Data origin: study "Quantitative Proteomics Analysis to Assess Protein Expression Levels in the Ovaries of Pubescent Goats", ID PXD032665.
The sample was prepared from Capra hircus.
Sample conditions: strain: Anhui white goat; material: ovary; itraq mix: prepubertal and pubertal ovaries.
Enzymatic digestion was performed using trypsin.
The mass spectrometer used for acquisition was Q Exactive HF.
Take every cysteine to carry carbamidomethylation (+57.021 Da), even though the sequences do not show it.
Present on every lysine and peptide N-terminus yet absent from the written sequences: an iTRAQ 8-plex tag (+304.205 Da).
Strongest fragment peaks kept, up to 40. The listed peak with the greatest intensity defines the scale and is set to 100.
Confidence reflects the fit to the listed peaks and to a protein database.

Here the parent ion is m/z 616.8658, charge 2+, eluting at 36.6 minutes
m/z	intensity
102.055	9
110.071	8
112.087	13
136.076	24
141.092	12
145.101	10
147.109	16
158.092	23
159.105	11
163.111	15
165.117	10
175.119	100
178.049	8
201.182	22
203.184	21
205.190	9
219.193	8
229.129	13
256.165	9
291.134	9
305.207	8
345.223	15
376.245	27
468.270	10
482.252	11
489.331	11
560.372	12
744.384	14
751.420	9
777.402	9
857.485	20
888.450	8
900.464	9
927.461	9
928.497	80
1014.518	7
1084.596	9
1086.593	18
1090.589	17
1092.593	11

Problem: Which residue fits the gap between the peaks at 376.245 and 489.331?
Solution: A difference of 113.086 is observed; it matches leucine or isoleucine (L/I), residue mass 113.084.

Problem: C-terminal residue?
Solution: Arginine, R.

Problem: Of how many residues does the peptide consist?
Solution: 9 residues.

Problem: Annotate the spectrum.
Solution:
112.087 → immonium R-NH3
158.092 → y1-NH3+
175.119 → y1+
256.165 → internal ALA
376.245 → b1+
489.331 → b2+
560.372 → b3+
857.485 → y8+

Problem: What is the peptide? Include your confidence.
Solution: {"ALALAQADR": 0.85, "ALASQVPSR": 0.10}
More than one peptide fits the precursor and some of the fragments.

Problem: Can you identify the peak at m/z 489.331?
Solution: The signal at m/z 489.331 corresponds to b2+, namely the first 2 residues (AL), charge 1+.